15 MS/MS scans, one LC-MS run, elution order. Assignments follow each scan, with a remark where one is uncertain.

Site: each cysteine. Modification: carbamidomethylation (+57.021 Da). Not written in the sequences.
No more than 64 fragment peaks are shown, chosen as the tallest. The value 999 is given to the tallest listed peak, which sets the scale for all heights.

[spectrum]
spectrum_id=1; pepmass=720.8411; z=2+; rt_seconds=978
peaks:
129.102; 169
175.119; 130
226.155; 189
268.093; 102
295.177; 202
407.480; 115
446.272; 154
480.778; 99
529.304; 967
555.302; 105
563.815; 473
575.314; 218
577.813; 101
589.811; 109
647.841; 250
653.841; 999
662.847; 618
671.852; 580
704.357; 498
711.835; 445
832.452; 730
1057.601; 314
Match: ESS(+79.97)PKKEETVAR, high
Calculated monoisotopic mass: 1439.6657 Da
Matched intensity: 63%
Taxon: Homo sapiens
Observed mass: 1439.668 Da
Peak annotations: y1+ at 175.119, internal-PK at 226.155, y4+ at 446.272, y8++ at 480.778, y9++ at 529.304, y10-H3PO4++ at 563.815, y5+ at 575.314, precursor-H3PO4++ at 671.852, y6+ at 704.357, precursor-H2O++ at 711.835, y7+ at 832.452, y9+ at 1057.601

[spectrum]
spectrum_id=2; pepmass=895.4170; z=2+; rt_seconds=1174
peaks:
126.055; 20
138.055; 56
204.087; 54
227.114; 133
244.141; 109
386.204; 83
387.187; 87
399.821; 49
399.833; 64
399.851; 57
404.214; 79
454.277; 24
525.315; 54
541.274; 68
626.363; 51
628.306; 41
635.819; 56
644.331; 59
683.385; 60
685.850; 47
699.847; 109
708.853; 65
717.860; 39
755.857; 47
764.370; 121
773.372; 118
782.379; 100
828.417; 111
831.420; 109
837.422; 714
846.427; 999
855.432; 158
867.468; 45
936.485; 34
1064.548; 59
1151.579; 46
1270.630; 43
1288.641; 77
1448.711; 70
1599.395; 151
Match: SRPLATGPSS(+79.97)QSHQEK, fairly high; SRPLATGPS(+79.97)SQSHQEK, very low
The doubt is over which residue is modified.
Calculated monoisotopic mass: 1788.8156 Da
Matched intensity: 52%
Taxon: Homo sapiens
Observed mass: 1788.819 Da
Peak annotations, taking the likeliest candidate: b2-NH3+ at 227.114, b2+ at 244.141, y3-H2O+ at 386.204, y3-NH3+ at 387.187, y3+ at 404.214, b4+ at 454.277, b5+ at 525.315, y4+ at 541.274, b6+ at 626.363, y5+ at 628.306, b7+ at 683.385, b14-H3PO4++ at 708.853, b15-H3PO4++ at 773.372, precursor-H3PO4++ at 846.427, b9+ at 867.468, b10-H3PO4+ at 936.485, b11-H3PO4+ at 1064.548, b12-H3PO4+ at 1151.579, b13-H3PO4+ at 1288.641, y14-H3PO4+ at 1448.711

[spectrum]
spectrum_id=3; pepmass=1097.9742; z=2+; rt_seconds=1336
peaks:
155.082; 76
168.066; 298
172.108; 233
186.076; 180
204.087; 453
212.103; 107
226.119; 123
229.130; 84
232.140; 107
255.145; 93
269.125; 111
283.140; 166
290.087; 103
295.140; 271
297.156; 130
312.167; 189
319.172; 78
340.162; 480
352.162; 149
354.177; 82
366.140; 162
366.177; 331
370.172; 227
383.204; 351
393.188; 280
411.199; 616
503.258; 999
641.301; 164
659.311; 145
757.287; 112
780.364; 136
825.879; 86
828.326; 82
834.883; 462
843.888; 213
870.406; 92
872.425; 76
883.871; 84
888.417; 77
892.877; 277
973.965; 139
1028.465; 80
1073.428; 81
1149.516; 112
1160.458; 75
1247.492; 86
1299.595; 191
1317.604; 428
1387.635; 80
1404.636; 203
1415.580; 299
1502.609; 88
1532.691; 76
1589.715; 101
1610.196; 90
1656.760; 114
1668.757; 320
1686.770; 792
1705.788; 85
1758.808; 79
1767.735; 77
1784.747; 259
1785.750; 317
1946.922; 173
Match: GGPGAAPGGASPASSSSAASS(+79.97)PSSGR, fairly high; GGPGAAPGGASPASSSSAAS(+79.97)SPSSGR, very low
The doubt is over which residue is modified.
Calculated monoisotopic mass: 2193.9288 Da
Matched intensity: 63%
Taxon: Homo sapiens
Observed mass: 2193.934 Da
Peak annotations, taking the likeliest candidate: internal-GP at 155.082, b3+ at 212.103, internal-PGA at 226.119, y2+ at 232.140, b4+ at 269.125, internal-GPGA at 283.140, internal-PGAA at 297.156, a5+ at 312.167, y3+ at 319.172, b5+ at 340.162, internal-PGGAS at 370.172, a6+ at 383.204, b6-H2O+ at 393.188, b6+ at 411.199, y5+ at 503.258, y7-H3PO4+ at 659.311, y7+ at 757.287, b11+ at 780.364, y8+ at 828.326, y20-H3PO4++ at 843.888, y20-H2O++ at 883.871, y10-H3PO4+ at 888.417, y20++ at 892.877, y11+ at 1073.428, y13-H3PO4+ at 1149.516, y12+ at 1160.458, y13+ at 1247.492, y15-H3PO4+ at 1317.604, y16-H3PO4+ at 1404.636, y15+ at 1415.580, y16+ at 1502.609, y18-H3PO4+ at 1532.691, y19-H3PO4+ at 1589.715, y20-H3PO4+ at 1686.770, y20+ at 1784.747, y20+ iso1 at 1785.750

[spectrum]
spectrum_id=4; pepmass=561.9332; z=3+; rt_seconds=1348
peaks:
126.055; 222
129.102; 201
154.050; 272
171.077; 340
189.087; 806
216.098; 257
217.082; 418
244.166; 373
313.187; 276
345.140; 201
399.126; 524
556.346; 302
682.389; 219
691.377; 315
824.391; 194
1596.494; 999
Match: SESQESLVTS(+79.97)PSKPK, fairly high
Calculated monoisotopic mass: 1682.7764 Da
Matched intensity: 51%
Taxon: Homo sapiens
Observed mass: 1682.778 Da
Peak annotations: y1-H2O+ at 129.102, a2+ at 189.087, internal-SQ at 216.098, b2+ at 217.082, y2+ at 244.166, y6-H3PO4++ at 313.187, internal-ESQ at 345.140, y5+ at 556.346, y7+ at 824.391

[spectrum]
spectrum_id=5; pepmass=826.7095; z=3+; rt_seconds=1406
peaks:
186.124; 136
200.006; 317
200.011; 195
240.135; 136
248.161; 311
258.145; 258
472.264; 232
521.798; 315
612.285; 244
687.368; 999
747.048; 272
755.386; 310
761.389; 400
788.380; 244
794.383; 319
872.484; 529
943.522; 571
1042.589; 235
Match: KES(+79.97)KEEETS(+79.97)IDVAGKPNEVTK, low; KESKEEET(+79.97)S(+79.97)IDVAGKPNEVTK, very low; KES(+79.97)KEEET(+79.97)SIDVAGKPNEVTK, very low
The doubt is over which residue is modified.
Taxon: Homo sapiens
Observed mass: 2477.107 Da
Peak annotations, taking the likeliest candidate: internal-GK at 186.124, b2-H2O+ at 240.135, y2+ at 248.161, b2+ at 258.145, y9++ at 472.264, y10++ at 521.798, y6+ at 687.368, y8+ at 872.484, y9+ at 943.522, y10+ at 1042.589

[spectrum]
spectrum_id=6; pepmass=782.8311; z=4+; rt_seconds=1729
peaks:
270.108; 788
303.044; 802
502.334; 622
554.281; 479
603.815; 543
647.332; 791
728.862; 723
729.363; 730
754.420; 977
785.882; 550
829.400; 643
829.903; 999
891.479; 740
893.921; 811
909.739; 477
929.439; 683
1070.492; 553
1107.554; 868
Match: GT(+79.97)EPSTDGETSEAESNYSVSEHHDTILR, very low; GTEPS(+79.97)TDGETSEAESNYSVSEHHDTILR, very low; GTEPSTDGETS(+79.97)EAESNYSVSEHHDTILR, very low; GTEPSTDGET(+79.97)SEAESNYSVSEHHDTILR, very low
The doubt is over which residue is modified.
Observed mass: 3127.295 Da
Peak annotations, taking the likeliest candidate: b3-H3PO4+ at 270.108, y4+ at 502.334, y9++ at 554.281, y10++ at 603.815, y11++ at 647.332, y12++ at 728.862, y12++ iso1 at 729.363, y6+ at 754.420, y13++ at 785.882, y14++ at 829.400, y14++ iso1 at 829.903, y7+ at 891.479, y15++ at 893.921, y16++ at 929.439, y9+ at 1107.554

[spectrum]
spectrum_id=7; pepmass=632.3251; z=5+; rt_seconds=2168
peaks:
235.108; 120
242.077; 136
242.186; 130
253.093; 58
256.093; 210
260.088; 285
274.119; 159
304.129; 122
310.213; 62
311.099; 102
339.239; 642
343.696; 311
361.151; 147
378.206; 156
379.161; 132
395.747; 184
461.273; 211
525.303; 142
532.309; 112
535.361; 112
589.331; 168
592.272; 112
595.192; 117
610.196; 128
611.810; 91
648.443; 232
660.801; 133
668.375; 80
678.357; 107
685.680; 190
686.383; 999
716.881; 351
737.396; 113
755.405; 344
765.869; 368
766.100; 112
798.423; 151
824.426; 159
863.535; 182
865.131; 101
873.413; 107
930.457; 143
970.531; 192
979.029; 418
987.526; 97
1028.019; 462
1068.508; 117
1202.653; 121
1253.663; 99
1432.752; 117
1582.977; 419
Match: ASDGSFSLPLKPVISQPIHDSKS(+79.97)PGASNLK, fairly high
Calculated monoisotopic mass: 3156.5856 Da
Matched intensity: 78%
Taxon: Homo sapiens
Observed mass: 3156.589 Da
Peak annotations: internal-SF at 235.108, internal-SDG-H2O at 242.077, y2-H2O+ at 242.186, internal-HD at 253.093, b3-H2O+ at 256.093, internal-SDG at 260.088, internal-PVI at 310.213, internal-PLK at 339.239, y7++ at 343.696, y8-H3PO4++ at 378.206, internal-GSFS at 379.161, y4+ at 461.273, internal-PVISQ at 525.303, y5+ at 532.309, internal-PLKPV at 535.361, y6+ at 589.331, y11++ at 592.272, y12-H3PO4++ at 611.810, internal-PLKPVI at 648.443, y12++ at 660.801, y7-H2O+ at 668.375, internal-PIHDSK at 678.357, y19+++ at 685.680, y7+ at 686.383, y14-H3PO4++ at 716.881, y8-H3PO4+ at 755.405, y14++ at 765.869, y22+++ at 798.423, y16-H3PO4++ at 824.426, y24+++ at 865.131, y16++ at 873.413, y10-H3PO4+ at 970.531, b19-H2O++ at 979.029, y19++ at 1028.019, y10+ at 1068.508, y14-H3PO4+ at 1432.752

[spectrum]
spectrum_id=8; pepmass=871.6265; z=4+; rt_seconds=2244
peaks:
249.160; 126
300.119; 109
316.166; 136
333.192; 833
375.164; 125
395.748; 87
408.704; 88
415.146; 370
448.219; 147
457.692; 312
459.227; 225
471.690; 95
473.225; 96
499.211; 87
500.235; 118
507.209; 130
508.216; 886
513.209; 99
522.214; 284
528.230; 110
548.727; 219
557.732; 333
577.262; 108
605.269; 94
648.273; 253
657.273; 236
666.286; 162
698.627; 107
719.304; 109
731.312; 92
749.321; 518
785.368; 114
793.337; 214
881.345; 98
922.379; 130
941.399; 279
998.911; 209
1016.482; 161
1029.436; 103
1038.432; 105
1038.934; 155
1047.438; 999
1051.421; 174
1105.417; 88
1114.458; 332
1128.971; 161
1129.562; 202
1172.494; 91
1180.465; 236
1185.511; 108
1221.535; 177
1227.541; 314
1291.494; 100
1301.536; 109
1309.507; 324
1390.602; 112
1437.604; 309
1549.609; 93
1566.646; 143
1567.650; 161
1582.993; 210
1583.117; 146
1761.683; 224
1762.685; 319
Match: TPDTNHT(+79.97)PVALYPDSDLEKEEEESEEDWK, low; T(+79.97)PDTNHTPVALYPDSDLEKEEEESEEDWK, low; TPDT(+79.97)NHTPVALYPDSDLEKEEEESEEDWK, very low
The doubt is over which residue is modified.
Taxon: Homo sapiens
Observed mass: 3482.477 Da
Peak annotations, taking the likeliest candidate: internal-PDS at 300.119, y2-NH3+ at 316.166, y2+ at 333.192, b7-H3PO4++ at 375.164, b7-H2O++ at 415.146, y3+ at 448.219, b9-H3PO4++ at 473.225, b9-H2O++ at 513.209, b9++ at 522.214, internal-PDSDL at 528.230, b10-H2O++ at 548.727, b10++ at 557.732, y4+ at 577.262, b11-H2O++ at 605.269, b6-H2O+ at 648.273, internal-PDSDLE at 657.273, b6+ at 666.286, y17+++ at 698.627, y11++ at 719.304, b7-H3PO4+ at 749.321, y6+ at 793.337, y7+ at 922.379, y15++ at 941.399, y16++ at 998.911, b10-H3PO4+ at 1016.482, y17-H2O++ at 1038.432, y17-NH3++ at 1038.934, y17++ at 1047.438, y8+ at 1051.421, b10+ at 1114.458, y18++ at 1128.971, b11-H3PO4+ at 1129.562, y9+ at 1180.465, y19++ at 1185.511, b11+ at 1227.541, y10-H2O+ at 1291.494, y10+ at 1309.507, b12+ at 1390.602, y11+ at 1437.604, y12-NH3+ at 1549.609, y12+ at 1566.646, y12+ iso1 at 1567.650

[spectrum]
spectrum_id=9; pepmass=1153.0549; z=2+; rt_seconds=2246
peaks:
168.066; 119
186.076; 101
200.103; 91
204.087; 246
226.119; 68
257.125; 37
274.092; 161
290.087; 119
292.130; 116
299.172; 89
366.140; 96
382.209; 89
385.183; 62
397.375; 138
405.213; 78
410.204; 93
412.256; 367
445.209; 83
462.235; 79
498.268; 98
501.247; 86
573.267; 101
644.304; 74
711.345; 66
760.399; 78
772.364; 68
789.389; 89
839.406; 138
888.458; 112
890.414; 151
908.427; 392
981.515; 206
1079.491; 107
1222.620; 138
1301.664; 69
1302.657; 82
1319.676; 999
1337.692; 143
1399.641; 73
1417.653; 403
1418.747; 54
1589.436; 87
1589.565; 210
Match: AQQGLYQVPGPSPQFQS(+79.97)PPAK, fairly high
Calculated monoisotopic mass: 2304.0940 Da
Matched intensity: 59%
Taxon: Homo sapiens
Observed mass: 2304.095 Da
Peak annotations: b2+ at 200.103, internal-PQ at 226.119, internal-QQ at 257.125, internal-YQ at 292.130, internal-QGL at 299.172, internal-QVPG at 382.209, b4+ at 385.183, internal-LYQ at 405.213, internal-PSPQ at 410.204, y4+ at 412.256, internal-QGLY at 462.235, b5+ at 498.268, internal-PQFQ at 501.247, b6-NH3+ at 644.304, b7-NH3+ at 772.364, b7+ at 789.389, b8+ at 888.458, y9-H3PO4+ at 981.515, y9+ at 1079.491, y12-H3PO4+ at 1222.620, y13-H3PO4+ at 1319.676, y13-H2O+ at 1399.641, y13+ at 1417.653, y14-H3PO4+ at 1418.747

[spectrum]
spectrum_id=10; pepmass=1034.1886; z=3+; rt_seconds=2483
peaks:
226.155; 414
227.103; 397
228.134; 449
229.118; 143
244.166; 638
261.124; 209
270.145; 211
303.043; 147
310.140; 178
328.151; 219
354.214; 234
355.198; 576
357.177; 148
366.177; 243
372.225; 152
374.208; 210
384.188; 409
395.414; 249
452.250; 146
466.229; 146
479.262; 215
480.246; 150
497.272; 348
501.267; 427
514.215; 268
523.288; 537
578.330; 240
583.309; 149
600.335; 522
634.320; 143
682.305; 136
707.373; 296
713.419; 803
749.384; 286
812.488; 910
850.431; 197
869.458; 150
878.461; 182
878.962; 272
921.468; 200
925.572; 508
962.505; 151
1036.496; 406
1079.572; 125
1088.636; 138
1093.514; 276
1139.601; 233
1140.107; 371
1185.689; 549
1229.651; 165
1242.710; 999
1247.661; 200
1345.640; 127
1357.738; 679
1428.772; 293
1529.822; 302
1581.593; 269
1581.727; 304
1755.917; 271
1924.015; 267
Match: LNSS(+79.97)IVEPKEPAPETADGPYLVIVEQPK, low; LNS(+79.97)SIVEPKEPAPETADGPYLVIVEQPK, low
The doubt is over which residue is modified.
Taxon: Homo sapiens
Observed mass: 3099.544 Da
Peak annotations, taking the likeliest candidate: y2-H2O+ at 226.155, internal-EP at 227.103, b2+ at 228.134, internal-VE at 229.118, y2+ at 244.166, internal-PY at 261.124, internal-PET-H2O at 310.140, internal-PET at 328.151, y3-H2O+ at 354.214, y3-NH3+ at 355.198, internal-VEQ at 357.177, y3+ at 372.225, internal-PYL at 374.208, b4-H3PO4+ at 384.188, internal-PKEP at 452.250, b5-H3PO4+ at 497.272, y4+ at 501.267, internal-PETAD at 514.215, internal-PKEPA at 523.288, y5-NH3+ at 583.309, y5+ at 600.335, y6+ at 713.419, y7+ at 812.488, y16-H2O++ at 869.458, y16++ at 878.461, y16++ iso1 at 878.962, y8+ at 925.572, y18++ at 962.505, b10-H3PO4+ at 1079.572, y9+ at 1088.636, y21++ at 1139.601, y21++ iso1 at 1140.107, y10+ at 1185.689, y11+ at 1242.710, b12-H3PO4+ at 1247.661, b12+ at 1345.640, y12+ at 1357.738, y13+ at 1428.772, y14+ at 1529.822, y16+ at 1755.917, y18+ at 1924.015

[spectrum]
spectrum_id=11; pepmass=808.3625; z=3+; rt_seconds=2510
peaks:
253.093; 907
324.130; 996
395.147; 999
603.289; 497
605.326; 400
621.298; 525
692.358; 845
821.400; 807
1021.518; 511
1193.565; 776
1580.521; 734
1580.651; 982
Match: DHAPSIPTS(+79.97)PFGDSLESSTELR, medium; DHAPSIPT(+79.97)SPFGDSLESSTELR, very low
The doubt is over which residue is modified.
Taxon: Homo sapiens
Observed mass: 2422.066 Da
Peak annotations, taking the likeliest candidate: b2+ at 253.093, b3+ at 324.130, b6-H2O+ at 603.289, y5+ at 605.326, b6+ at 621.298, y6+ at 692.358, y7+ at 821.400, y9+ at 1021.518, y11+ at 1193.565

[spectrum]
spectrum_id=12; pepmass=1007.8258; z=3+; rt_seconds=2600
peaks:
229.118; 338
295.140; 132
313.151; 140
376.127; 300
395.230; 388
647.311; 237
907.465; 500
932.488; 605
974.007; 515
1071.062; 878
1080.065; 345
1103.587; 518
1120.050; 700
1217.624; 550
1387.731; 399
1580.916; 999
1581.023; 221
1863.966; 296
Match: DLGNPNTAPPT(+79.97)PELHGINPVFLSSNPSR, fairly high
Calculated monoisotopic mass: 3020.4393 Da
Matched intensity: 76%
Taxon: Homo sapiens
Observed mass: 3020.456 Da
Peak annotations: b2+ at 229.118, internal-PNT-H2O at 295.140, internal-PNT at 313.151, internal-PPT(+79.97) at 376.127, y6+ at 647.311, y8+ at 907.465, y17++ at 932.488, y18-H3PO4++ at 974.007, y20-H3PO4++ at 1071.062, y10+ at 1103.587, y20++ at 1120.050, y11+ at 1217.624, y13+ at 1387.731, y17+ at 1863.966

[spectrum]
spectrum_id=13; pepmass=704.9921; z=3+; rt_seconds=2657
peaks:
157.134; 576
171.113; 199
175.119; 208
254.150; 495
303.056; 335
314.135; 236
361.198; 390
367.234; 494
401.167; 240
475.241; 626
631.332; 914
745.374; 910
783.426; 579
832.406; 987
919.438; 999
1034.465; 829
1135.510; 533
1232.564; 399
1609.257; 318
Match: ALS(+79.97)IESLSPTDSSNGVNWR, medium; ALSIESLS(+79.97)PTDSSNGVNWR, very low; ALSIES(+79.97)LSPTDSSNGVNWR, very low
The doubt is over which residue is modified.
Taxon: Homo sapiens
Observed mass: 2111.954 Da
Peak annotations, taking the likeliest candidate: a2+ at 157.134, y1+ at 175.119, b3-H3PO4+ at 254.150, internal-PTD at 314.135, y2+ at 361.198, b4-H3PO4+ at 367.234, internal-SPTD at 401.167, y3+ at 475.241, y5+ at 631.332, y6+ at 745.374, b8-H3PO4+ at 783.426, y7+ at 832.406, y8+ at 919.438, y9+ at 1034.465, y10+ at 1135.510, y11+ at 1232.564

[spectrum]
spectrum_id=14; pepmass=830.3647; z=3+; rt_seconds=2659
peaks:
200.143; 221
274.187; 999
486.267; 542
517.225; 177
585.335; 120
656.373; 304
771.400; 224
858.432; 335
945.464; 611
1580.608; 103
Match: GSSDAVS(+79.97)PDTFTAEVSSDAVPDVR, medium; GSSDAVSPDTFT(+79.97)AEVSSDAVPDVR, very low; GSSDAVSPDT(+79.97)FTAEVSSDAVPDVR, very low
The doubt is over which residue is modified.
Taxon: Homo sapiens
Observed mass: 2488.072 Da
Peak annotations, taking the likeliest candidate: y2+ at 274.187, y4+ at 486.267, b6+ at 517.225, y5+ at 585.335, y6+ at 656.373, y7+ at 771.400, y8+ at 858.432, y9+ at 945.464

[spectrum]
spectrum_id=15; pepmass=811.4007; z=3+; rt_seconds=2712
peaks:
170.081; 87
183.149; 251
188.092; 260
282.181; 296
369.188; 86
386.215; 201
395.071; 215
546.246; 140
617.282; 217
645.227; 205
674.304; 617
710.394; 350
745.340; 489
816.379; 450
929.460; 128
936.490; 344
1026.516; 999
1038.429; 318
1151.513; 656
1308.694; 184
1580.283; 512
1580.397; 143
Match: GAPPGS(+79.97)PEPPALLAAPLAAGACPGGR, fairly high
Calculated monoisotopic mass: 2431.1719 Da
Matched intensity: 70%
Taxon: Homo sapiens
Observed mass: 2431.180 Da
Peak annotations: internal-PAL at 282.181, y4-NH3+ at 369.188, y4+ at 386.215, y5+ at 546.246, y6+ at 617.282, internal-PPGS(+79.97)PE at 645.227, y7+ at 674.304, y8+ at 745.340, y9+ at 816.379, y10+ at 929.460, y11+ at 1026.516, b11+ at 1038.429, b12+ at 1151.513, b15-H3PO4+ at 1308.694

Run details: Material from Homo sapiens was analysed. Sample conditions: strain: U2OS; material: cells; genotype: stable HA-RelA expression; treatment: vehicle (DMSO); dose: 0.1% DMSO; time: 120 min; medium: DMEM with 10% FBS; extract: anti-HA RelA immunoprecipitation, TiO2 phosphopeptide enrichment. Peptides were produced with trypsin as the protease. Spectra were recorded on Q Exactive HF using HCD fragmentation.